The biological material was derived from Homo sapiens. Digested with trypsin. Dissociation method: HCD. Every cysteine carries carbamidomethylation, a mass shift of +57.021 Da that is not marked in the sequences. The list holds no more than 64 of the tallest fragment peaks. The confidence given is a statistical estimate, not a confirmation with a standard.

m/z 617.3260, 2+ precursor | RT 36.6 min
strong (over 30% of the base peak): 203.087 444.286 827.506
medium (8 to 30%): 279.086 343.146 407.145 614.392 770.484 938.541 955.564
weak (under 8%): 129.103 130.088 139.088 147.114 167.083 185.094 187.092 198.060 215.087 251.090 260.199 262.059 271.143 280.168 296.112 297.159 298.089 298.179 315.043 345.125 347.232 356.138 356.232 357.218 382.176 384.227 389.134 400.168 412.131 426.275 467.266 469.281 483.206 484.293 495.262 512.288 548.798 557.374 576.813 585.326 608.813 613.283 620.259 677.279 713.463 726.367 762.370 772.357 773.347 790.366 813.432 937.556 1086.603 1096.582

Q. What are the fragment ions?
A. y1-H2O = 129.103, y1-NH3 = 130.088, y1 = 147.114, internal PS-H2O = 167.083, internal PS = 185.094, b2-CH4SO = 215.087, a2 = 251.090, y2 = 260.199, internal GGVG = 271.143, b2 = 279.086, internal IPS-H2O = 280.168, internal IPS = 298.179, b3-CH4SO = 343.146, y3 = 347.232, b3-H2O = 389.134, b4-CH4SO = 400.168, b3 = 407.145, y4-H2O = 426.275, y4 = 444.286, y10-H2O^2 = 469.281, y5 = 557.374, precursor-CH4SO^2 = 585.326, precursor-NH3^2 = 608.813, b7-CH4SO = 613.283, y6 = 614.392, b6 = 620.259, b7 = 677.279, y7 = 713.463, b8-CH4SO = 726.367, a8 = 762.370, y8 = 770.484, b8-H2O = 772.357, b8-NH3 = 773.347, b8 = 790.366, y9 = 827.506, y10-H2O = 937.556, y10-NH3 = 938.541, y10 = 955.564, y11 = 1086.603

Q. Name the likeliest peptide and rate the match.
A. M(ox)MQGGVGIPSIK - 0.85; or MM(ox)QGGVGIPSIK - 0.15

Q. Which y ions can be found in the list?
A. y1, y2, y3, y4, y5, y6, y7, y8, y9, y10 and y11.

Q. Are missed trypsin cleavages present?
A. There are none.

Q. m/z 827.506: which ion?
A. The signal at m/z 827.506 is annotated y9: the last 9 residues (GGVGIPSIK), charge 1+.